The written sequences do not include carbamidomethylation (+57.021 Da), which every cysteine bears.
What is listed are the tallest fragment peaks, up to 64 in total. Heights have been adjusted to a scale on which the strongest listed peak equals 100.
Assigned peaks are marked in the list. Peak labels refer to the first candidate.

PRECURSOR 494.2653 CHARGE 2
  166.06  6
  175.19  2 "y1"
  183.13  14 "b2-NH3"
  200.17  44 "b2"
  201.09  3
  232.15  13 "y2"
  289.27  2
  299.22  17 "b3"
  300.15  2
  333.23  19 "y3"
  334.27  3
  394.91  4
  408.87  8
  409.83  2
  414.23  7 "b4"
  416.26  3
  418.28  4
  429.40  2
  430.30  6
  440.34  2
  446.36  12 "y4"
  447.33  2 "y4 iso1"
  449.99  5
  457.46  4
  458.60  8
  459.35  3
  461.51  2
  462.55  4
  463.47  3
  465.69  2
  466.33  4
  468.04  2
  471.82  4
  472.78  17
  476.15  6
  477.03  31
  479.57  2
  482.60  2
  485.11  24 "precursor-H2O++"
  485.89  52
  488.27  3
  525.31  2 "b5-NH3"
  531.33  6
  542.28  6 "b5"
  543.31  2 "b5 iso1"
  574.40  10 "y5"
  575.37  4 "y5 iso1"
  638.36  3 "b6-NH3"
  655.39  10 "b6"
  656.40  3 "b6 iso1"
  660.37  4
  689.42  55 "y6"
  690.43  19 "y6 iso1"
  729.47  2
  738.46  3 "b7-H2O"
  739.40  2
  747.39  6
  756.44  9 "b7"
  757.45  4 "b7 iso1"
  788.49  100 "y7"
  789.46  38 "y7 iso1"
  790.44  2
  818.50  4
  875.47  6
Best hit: AQVDQLTGR (very strong)
Precursor error: +1.6 ppm; Matched intensity: 64%; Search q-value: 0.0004; Measured neutral mass: 986.516 Da; Order not shown by the fragments: A1-Q2

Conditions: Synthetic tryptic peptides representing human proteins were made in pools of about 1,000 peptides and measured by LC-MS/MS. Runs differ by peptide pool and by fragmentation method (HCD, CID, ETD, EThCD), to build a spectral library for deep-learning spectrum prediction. The sample: run type: standard; material: synthetic tryptic peptide pool. Spectra from Orbitrap Fusion ETD, fragmentation method CID. Expect fragment mass errors of up to 0.5 m/z. The sample consists of synthetic peptides.